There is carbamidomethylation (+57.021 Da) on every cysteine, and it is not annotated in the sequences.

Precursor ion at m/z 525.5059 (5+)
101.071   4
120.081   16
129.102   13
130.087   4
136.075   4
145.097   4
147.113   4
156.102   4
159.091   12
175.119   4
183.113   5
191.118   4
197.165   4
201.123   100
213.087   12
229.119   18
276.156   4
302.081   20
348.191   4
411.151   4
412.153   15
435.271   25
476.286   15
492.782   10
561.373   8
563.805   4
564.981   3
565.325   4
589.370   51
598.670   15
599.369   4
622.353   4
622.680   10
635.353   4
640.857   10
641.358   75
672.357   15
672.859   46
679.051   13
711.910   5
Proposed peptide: KTVFIIGATNRPDIIDSALLRPGR (90%)
Monoisotopic mass: 2622.4970 Da; Explained intensity: 66%; Backbone bonds with an ion: 10 of 23; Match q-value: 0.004; Neutral mass: 2622.493 Da
Annotated peaks: 120.081 = immonium F, 175.119 = y1, 183.113 = int(TV-18), 201.123 = int(TV), 213.087 = int(PD), 229.119 = int(DI), 348.191 = int(TVF), 435.271 = y8^2+, 476.286 = b4, 492.782 = y9^2+, 561.373 = a5, 564.981 = y15^3+, 589.370 = b5, 598.670 = y16^3+, 622.353 = y17^3+, 641.358 = y18^3+, 679.051 = y19^3+, 711.910 = y13^2+

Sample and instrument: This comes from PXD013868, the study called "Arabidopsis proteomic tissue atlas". The sample was obtained from Arabidopsis thaliana. Sample conditions: strain: Columbia-0; genotype: wild type. Proteolytic enzyme: trypsin. These are HCD spectra acquired on Q Exactive HF.